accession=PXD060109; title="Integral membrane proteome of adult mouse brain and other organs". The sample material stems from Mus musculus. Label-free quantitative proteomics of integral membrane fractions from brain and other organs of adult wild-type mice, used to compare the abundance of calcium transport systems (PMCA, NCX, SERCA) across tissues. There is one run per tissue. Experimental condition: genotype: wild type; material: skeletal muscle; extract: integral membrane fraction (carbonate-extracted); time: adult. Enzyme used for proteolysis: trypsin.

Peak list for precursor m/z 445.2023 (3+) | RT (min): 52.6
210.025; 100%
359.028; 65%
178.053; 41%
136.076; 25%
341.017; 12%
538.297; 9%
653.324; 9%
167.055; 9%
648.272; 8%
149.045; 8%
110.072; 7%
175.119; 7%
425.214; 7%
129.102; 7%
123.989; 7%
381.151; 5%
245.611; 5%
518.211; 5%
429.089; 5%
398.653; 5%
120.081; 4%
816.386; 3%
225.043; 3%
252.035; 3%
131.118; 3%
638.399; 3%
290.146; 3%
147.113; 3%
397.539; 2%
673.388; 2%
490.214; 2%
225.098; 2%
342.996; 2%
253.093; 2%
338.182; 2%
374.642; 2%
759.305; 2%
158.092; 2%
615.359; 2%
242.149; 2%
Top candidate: [Formyl]-SHQHYDLSYR
Probability correct: 0.60
Runners-up: S[Formyl]HQHYDLSYR 0.25
Organism: Mus musculus
Assigned peaks under the best match:
210.025; 100% ?
359.028; 65% ?
178.053; 41% ?
136.076; 25% immonium Y
341.017; 12% ?
538.297; 9% y4
653.324; 9% y5
167.055; 9% ?
648.272; 8% ?
149.045; 8% ?
110.072; 7% immonium H
175.119; 7% y1
425.214; 7% y3
129.102; 7% ?
123.989; 7% ?
381.151; 5% b3
245.611; 5% ?
518.211; 5% b4
429.089; 5% ?
398.653; 5% b6^2
120.081; 4% ?
816.386; 3% y6
225.043; 3% ?
252.035; 3% ?
131.118; 3% ?
638.399; 3% ?
290.146; 3% ?
147.113; 3% ?
397.539; 2% ?
673.388; 2% ?
490.214; 2% a4
225.098; 2% a2
342.996; 2% ?
253.093; 2% b2
338.182; 2% y2
374.642; 2% ?
759.305; 2% ?
158.092; 2% y1-NH3
615.359; 2% ?
242.149; 2% ?